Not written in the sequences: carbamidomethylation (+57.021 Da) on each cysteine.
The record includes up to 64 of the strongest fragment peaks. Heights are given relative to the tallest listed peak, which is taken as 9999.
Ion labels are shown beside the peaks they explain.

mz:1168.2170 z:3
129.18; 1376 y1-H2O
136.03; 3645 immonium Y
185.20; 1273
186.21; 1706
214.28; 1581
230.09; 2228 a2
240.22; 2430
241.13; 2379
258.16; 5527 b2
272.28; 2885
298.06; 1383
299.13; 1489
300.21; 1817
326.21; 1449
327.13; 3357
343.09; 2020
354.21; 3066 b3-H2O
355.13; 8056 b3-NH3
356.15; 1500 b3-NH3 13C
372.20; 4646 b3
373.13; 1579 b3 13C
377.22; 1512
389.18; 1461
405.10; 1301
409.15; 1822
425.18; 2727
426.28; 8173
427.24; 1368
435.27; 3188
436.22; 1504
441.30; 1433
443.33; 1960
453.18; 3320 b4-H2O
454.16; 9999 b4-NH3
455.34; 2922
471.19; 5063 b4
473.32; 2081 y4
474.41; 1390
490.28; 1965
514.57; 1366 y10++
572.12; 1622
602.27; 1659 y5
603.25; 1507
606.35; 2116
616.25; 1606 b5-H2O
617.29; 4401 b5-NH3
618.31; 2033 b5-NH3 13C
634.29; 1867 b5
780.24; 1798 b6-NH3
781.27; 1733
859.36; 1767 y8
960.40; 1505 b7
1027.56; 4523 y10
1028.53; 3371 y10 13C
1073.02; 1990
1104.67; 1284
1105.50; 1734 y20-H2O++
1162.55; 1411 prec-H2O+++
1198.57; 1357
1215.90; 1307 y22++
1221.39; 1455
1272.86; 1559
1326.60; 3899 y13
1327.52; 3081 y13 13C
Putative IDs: {"QENVYYYITTLNENYHMPAMPAGAEEGIRK": "90%"}
Modifications: none | Formula: C155H232N40O49S2 | Calculated monoisotopic mass: 3501.6333 Da | Error: -1.2 ppm | Explained intensity: 56% | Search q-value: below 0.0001 | Observed mass: 3501.629 Da

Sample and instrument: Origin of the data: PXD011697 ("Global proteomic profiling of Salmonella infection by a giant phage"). The sample is from Salmonella phage SPN3US. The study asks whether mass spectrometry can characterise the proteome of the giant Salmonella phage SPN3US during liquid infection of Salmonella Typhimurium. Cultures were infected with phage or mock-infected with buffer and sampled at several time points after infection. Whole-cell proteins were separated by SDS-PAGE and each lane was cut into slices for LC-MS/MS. Sample details: material: cells; medium: M9CA medium with glucose. The peptides result from digestion with trypsin. Instrument = Orbitrap Fusion Lumos. Fragment m/z values are accurate only to about 0.5.